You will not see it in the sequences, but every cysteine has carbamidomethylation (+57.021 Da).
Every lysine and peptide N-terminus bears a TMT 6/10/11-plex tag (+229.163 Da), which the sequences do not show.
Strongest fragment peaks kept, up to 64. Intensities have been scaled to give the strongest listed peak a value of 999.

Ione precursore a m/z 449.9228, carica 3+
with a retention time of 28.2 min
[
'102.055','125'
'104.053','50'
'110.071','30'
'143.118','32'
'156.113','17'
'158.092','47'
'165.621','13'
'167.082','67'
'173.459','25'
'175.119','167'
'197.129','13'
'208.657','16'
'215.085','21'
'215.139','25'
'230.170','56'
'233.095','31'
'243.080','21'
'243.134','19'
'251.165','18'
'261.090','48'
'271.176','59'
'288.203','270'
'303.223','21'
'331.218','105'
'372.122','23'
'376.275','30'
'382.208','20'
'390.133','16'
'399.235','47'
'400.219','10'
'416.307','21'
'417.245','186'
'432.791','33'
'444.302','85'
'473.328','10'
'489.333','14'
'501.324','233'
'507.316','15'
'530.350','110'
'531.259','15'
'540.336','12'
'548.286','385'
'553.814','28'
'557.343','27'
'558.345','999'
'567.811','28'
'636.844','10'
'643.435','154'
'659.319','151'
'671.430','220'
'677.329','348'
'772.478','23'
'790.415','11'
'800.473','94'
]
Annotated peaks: 175.12 (y1), 288.20 (y2), 417.25 (y3), 548.29 (y4), 677.33 (y5), 790.42 (y6), 331.22 (b1), 444.30 (b2), 501.32 (b3), 558.35 (b4), 671.43 (b5), 800.47 (b6), 158.09 (y1-NH3), 271.18 (y2-NH3), 399.24 (y3-H2O), 400.22 (y3-NH3), 531.26 (y4-NH3), 659.32 (y5-H2O), 540.34 (b4-H2O), 303.22 (a1), 416.31 (a2), 473.33 (a3), 530.35 (a4), 643.44 (a5), 772.48 (a6), 215.14 (internal LE-CO), 233.10 (internal EM-CO), 243.08 (internal EM-H2O), 243.13 (internal LE), 261.09 (internal EM), 372.12 (internal EME-H2O), 390.13 (internal EME), 102.06 (E immonium), 104.05 (M immonium), 230.17 (tag ion)
Candidate sequences:
#1 TLGGLEMELR | 99%
Modifications: only the fixed ones; Elemental formula: C55[13C]4H103N14[15N]O18S; Precursor mass error: +2.6 ppm; Intensity explained: 90%; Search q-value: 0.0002; Stretches of unproven order: none

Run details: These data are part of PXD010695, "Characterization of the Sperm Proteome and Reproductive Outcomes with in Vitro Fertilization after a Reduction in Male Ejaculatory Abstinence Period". Sampled organism(s): Homo sapiens. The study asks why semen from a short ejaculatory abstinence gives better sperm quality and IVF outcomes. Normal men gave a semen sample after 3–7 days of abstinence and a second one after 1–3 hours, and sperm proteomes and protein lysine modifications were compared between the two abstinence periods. The sample: material: sperm from semen; clinical group: normal. Digestion: trypsin. Tandem mass spectra were obtained on Orbitrap Fusion by means of HCD fragmentation.